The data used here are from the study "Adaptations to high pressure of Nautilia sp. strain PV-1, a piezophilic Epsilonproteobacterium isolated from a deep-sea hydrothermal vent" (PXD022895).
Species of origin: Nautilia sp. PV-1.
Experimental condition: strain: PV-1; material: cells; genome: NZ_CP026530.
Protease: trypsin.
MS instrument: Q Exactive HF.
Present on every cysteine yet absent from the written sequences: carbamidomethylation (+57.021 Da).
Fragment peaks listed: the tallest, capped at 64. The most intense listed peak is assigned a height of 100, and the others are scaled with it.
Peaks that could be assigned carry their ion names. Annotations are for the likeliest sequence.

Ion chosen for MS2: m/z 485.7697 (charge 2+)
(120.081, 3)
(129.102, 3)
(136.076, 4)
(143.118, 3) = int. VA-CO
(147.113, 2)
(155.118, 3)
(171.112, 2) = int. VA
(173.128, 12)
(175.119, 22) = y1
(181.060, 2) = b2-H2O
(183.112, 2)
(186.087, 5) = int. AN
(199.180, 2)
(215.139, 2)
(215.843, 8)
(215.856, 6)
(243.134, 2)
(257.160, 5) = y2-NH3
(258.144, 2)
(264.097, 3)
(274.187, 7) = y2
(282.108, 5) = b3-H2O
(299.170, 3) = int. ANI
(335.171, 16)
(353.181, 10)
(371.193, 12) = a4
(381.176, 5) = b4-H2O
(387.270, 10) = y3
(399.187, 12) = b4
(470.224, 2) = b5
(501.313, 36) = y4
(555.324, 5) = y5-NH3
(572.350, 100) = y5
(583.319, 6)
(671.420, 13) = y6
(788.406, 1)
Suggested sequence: [-17.0265]-QSTVANIVR, 0.99
Modifications: cyclisation to pyroglutamate on the N-terminus
Chemical formula: C41H71N13O14
Theoretical neutral mass: 969.5243 Da
Share of listed intensity explained: 75%
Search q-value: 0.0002
Measured neutral mass: 969.525 Da